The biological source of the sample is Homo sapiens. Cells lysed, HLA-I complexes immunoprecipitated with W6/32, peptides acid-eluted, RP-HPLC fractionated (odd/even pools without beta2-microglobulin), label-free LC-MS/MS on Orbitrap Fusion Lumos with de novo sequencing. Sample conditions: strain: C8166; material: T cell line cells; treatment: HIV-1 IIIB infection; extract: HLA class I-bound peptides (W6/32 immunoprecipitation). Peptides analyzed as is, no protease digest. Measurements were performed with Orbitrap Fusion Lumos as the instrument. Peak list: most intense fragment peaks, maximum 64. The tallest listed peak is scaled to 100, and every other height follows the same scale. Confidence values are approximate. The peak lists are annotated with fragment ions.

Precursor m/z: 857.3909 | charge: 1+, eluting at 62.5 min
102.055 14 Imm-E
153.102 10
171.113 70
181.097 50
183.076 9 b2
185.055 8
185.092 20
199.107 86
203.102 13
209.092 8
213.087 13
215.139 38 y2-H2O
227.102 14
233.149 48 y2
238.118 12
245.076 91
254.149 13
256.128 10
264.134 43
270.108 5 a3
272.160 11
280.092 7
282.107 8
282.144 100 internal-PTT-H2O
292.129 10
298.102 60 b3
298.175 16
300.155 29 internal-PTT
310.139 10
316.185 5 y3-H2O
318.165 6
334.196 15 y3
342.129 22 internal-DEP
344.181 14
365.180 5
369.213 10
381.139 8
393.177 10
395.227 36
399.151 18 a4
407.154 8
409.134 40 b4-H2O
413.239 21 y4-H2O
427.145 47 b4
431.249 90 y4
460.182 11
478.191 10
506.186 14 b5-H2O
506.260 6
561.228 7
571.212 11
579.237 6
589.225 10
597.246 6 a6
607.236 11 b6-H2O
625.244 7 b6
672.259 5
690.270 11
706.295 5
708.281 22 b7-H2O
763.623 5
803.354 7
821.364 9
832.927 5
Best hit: [-17.0265]-QADEPTTL [firm, 99%]
Modified residues: cyclisation to pyroglutamate on the N-terminus | Elemental formula: C36H56N8O16 | Precursor error: +2.6 ppm | Bond coverage: 5 of 7 | Protein: Aminoacyl tRNA synthase complex-interacting multifunctional protein 2 (AIMP2, Q13155) | Residues: 94-101 | Taxon: Homo sapiens